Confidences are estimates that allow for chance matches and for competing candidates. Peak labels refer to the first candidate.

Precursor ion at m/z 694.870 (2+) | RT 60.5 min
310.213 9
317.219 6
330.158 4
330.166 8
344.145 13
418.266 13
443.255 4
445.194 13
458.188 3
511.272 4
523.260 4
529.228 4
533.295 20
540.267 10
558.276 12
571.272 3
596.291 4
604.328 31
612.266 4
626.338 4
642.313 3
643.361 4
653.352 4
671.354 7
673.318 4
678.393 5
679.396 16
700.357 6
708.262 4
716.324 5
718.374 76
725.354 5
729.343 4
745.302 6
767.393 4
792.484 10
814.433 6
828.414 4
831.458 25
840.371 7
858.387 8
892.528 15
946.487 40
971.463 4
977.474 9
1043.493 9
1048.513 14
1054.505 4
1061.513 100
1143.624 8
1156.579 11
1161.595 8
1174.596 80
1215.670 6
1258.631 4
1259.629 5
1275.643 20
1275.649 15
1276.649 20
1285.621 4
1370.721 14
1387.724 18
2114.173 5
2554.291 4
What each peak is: y3 +IGK (317.219), y4 +T (418.266), y5 +D (533.295), y6 +A (604.328), y7 +N (718.374), y8 +L (831.458), y9 +D (946.487), y10 +D (1061.513), y11 +L (1174.596), y12 +T (1275.643), b4 (443.255), b5 +D (558.276), b6 +L (671.354), b9 +NAD (971.463), y7-H2O (700.357), y8-NH3 (814.433), y10-H2O (1043.493), y11-H2O (1156.579), y12-NH3 (1258.631), b3-H2O (310.213), b5-H2O (540.267), b6-H2O (653.352), b7-H2O (767.393), b10-H2O (1054.505), internal TLD (330.166), internal LDD (344.145), internal TLDD (445.194), internal DDLN (458.188), y12-NH3 isotope (1259.629), y12 isotope (1276.649)
Potential peptides:
1. ITLDDLNADTIGK (prob. 0.99)
Elemental formula: C59H101N15O23
Theoretical neutral mass: 1387.7195 Da
Matched intensity: 71%
Cleavages seen: 10 of 12
Protein match: serine--tRNA ligase (EDS130_LOCUS10257, A0A814GAL6)
Location: 86-98
Measured neutral mass: 1387.725 Da
Stretches of unproven order: I11-K13

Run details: Origin (species): Adineta vaga. Recorded for this sample: material: whole animal soluble protein extract. Protein digestion was performed with trypsin. Which instrument? timsTOF Pro.